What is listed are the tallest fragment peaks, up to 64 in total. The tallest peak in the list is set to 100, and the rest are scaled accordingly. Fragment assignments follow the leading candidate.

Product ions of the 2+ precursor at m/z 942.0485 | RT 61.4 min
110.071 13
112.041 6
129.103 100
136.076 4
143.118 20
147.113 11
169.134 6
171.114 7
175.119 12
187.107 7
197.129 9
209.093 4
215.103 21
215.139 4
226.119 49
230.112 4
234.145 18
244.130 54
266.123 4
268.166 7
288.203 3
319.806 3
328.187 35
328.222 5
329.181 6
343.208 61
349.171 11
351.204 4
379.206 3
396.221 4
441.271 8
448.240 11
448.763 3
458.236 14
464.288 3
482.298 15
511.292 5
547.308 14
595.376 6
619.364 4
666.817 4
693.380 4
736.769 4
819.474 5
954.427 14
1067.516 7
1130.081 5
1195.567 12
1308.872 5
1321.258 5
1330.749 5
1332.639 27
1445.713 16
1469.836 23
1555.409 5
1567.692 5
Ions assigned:
129.103 → y1-H2O
143.118 → a2
234.145 → y2
547.308 → y5
448.240 → y4
349.171 → y3
147.113 → y1
171.114 → b2
511.292 → b5
619.364 → b12++
396.221 → b4-H2O
Putative IDs: {"GIDKPVATLITQVVVDSK": 0.99}
PTMs: none; Theoretical neutral mass: 1882.0775 Da; Matched intensity: 28%; Protein: Carbamate kinase (arcC, S6A0G4); Position in protein: 101-118; Observed mass: 1882.082 Da; Order not fixed by the main ion series: G1-I2, D3-P5, V6-Q12

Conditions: Sample conditions: organism: Treponema pedis; material: cell pellet. The proteins had been digested by trypsin. Data were collected on Q Exactive.